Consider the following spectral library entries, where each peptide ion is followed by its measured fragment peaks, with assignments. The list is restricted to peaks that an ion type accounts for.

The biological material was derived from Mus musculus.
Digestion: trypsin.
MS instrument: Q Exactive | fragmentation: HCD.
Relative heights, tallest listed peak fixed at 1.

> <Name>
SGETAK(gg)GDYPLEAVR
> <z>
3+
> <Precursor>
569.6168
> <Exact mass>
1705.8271
136.076[0.53] (imm(Y))
145.061[0.19] (b2)
173.056[0.02] (int. GD)
175.119[0.18] (y1)
183.149[0.16] (int. PL-CO)
187.071[0.08] (int. GE)
211.144[0.10] (int. PL)
213.086[0.02] (int. ET-H2O)
231.098[0.03] (int. ET)
246.108[0.02] (a3)
257.161[0.03] (y2-NH3)
274.102[0.13] (b3)
274.188[0.03] (y2)
340.189[0.03] (int. PLE)
342.706[0.53] (y6²⁺)
345.224[0.21] (y3)
357.142[0.03] (b4-H2O)
375.150[0.07] (b4)
411.223[0.02] (int. PLEA)
415.235[0.06] (y7-H2O²⁺)
424.238[0.03] (y7²⁺)
428.179[0.04] (b5-H2O)
446.190[0.03] (b5)
474.267[0.53] (y4)
578.258[0.13] (int. K(gg)GDY)
587.353[0.49] (y5)
631.326[0.10] (y10²⁺)
684.404[1.00] (y6)
688.326[0.07] (b6)
847.465[0.15] (y7)
860.377[0.14] (b8)
962.502[0.03] (y8)
1005.427[0.03] (b9-H2O)
1019.516[0.23] (y9)
1023.436[0.13] (b9)
Probability correct: 99%

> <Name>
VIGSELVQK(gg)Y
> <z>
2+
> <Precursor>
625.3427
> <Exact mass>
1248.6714
101.071[0.03] (imm(Q))
136.076[0.09] (imm(Y))
182.081[0.05] (y1)
185.165[1.00] (a2)
213.159[0.25] (b2)
256.093[0.03] (int. GSE-H2O)
270.181[0.03] (b3)
274.104[0.03] (int. GSE)
371.205[0.04] (int. QK(gg))
387.186[0.15] (int. IGSE)
424.217[0.37] (y2)
468.245[0.09] (b5-H2O)
470.269[0.10] (int. VQK(gg))
486.254[0.13] (b5)
534.267[0.16] (y3-H2O)
535.250[0.15] (y3-NH3)
552.276[0.10] (y3)
1037.522[0.10] (y8)
Probability correct: 99%

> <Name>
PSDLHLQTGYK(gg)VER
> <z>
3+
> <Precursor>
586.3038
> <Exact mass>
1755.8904
136.075[0.53] (imm(Y))
157.097[0.38] (a2)
175.118[0.39] (y1)
251.150[0.43] (int. LH)
275.634[0.19] (b5²⁺)
300.119[0.13] (b3)
304.160[0.12] (y2)
366.178[0.14] (int. DLH)
385.207[0.10] (a4)
396.206[0.50] (b7²⁺)
403.228[0.42] (y3)
413.198[0.11] (b4)
453.207[0.20] (int. SDLH)
522.266[0.12] (a5)
550.261[0.63] (b5)
645.364[0.53] (y4)
663.338[0.31] (b6)
672.852[0.37] (y10²⁺)
808.428[0.13] (y5)
830.423[1.00] (y13²⁺)
865.453[0.85] (y6)
966.496[0.97] (y7)
1094.553[0.87] (y8)
1207.644[0.64] (y9)
Probability correct: 99%

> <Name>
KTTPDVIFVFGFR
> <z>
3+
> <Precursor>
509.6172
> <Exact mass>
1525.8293
120.081[1.00] (imm(F))
158.092[0.05] (y1-NH3)
175.119[0.14] (y1)
177.102[0.01] (int. FG-CO)
205.097[0.04] (int. FG)
213.087[0.05] (int. PD)
219.149[0.20] (int. FV-CO)
233.164[0.05] (int. IF-CO)
247.144[0.08] (int. FV)
261.160[0.02] (int. IF)
263.642[0.04] (y4²⁺)
305.160[0.04] (y2-NH3)
312.155[0.13] (int. PDV)
313.179[0.02] (y5²⁺)
314.134[0.01] (int. TPD)
322.186[0.08] (y2)
331.197[0.02] (b3)
362.182[0.05] (y3-NH3)
379.208[0.30] (y3)
413.201[0.04] (int. TPDV)
425.239[0.04] (int. PDVI)
525.268[0.02] (b5-H2O)
526.277[0.87] (y4)
543.276[0.16] (b5)
614.348[0.06] (a6)
624.337[0.09] (b6-H2O)
625.344[0.44] (y5)
642.345[0.44] (b6)
737.415[0.04] (b7-H2O)
755.429[0.30] (b7)
772.413[0.66] (y6)
884.479[0.02] (b8-H2O)
902.493[0.14] (b8)
Probability correct: 99%